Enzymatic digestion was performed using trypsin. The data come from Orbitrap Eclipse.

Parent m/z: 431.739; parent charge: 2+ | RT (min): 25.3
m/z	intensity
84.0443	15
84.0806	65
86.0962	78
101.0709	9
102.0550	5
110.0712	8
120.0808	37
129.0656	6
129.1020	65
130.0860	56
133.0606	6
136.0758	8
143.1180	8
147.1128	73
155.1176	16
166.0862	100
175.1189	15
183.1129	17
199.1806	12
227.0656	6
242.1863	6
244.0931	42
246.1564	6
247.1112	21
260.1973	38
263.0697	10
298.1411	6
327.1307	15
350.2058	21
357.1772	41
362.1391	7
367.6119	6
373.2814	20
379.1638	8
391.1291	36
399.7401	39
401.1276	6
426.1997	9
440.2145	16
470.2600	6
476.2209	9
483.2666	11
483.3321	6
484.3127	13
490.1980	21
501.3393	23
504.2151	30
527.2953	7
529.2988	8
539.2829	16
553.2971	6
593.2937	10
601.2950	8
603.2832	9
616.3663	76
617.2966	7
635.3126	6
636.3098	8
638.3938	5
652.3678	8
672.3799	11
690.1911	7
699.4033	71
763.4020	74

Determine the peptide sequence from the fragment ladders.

Precursor m/z 431.739 at 2+ works out to 861.463 Da neutral mass.

Take water plus a proton (19.018) as the start and read the y series from the C-terminus:
y1 147.1128: +128.0950 = K
y2 260.1973: +113.0845 = L/I
y3 373.2814: +113.0841 = L/I
y4 501.3393: +128.0579 = Q
y5 616.3663: +115.0270 = D
y6 763.4020: +147.0357 = M(+15.99)
Beyond the last y ion, up to the whole peptide (MH+): 99.07 = V

Reading from the N-terminal end, the b series starts at a proton (1.007):
b2 247.1112: +246.1039 = a mass that would fit M(+15.99) + V
b3 362.1391: +115.0279 = D
b4 490.1980: +128.0589 = Q
b5 603.2832: +113.0852 = L/I
Last b -> MH+ - H2O (whole peptide): 241.18 = a mass that would fit K + L/I

Match: VM[+15.9949]DQLLK, calculated mass 861.463 Da. Caveat: nothing in these steps tells L from I.

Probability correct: 99%
Assignments: 147.1128 = y1, 260.1973 = y2, 373.2814 = y3, 501.3393 = y4, 616.3663 = y5, 763.4020 = y6, 247.1112 = b2, 362.1391 = b3, 490.1980 = b4, 603.2832 = b5, 129.1020 = y1-H2O, 130.0860 = y1-NH3, 242.1863 = y2-H2O, 483.3321 = y4-H2O, 484.3127 = y4-NH3, 699.4033 = y6-CH4SO, 183.1129 = b2-CH4SO, 298.1411 = b3-CH4SO, 426.1997 = b4-CH4SO, 539.2829 = b5-CH4SO, 652.3678 = b6-CH4SO, 399.7401 = precursor-CH4SO++, 357.1772 = int DQL, 391.1291 = int M[+15.9949]DQ, 470.2600 = int DQLL, 504.2151 = int M[+15.9949]DQL, 84.0443 = immonium Q-NH3, 84.0806 = immonium K-NH3, 86.0962 = immonium L/I, 101.0709 = immonium Q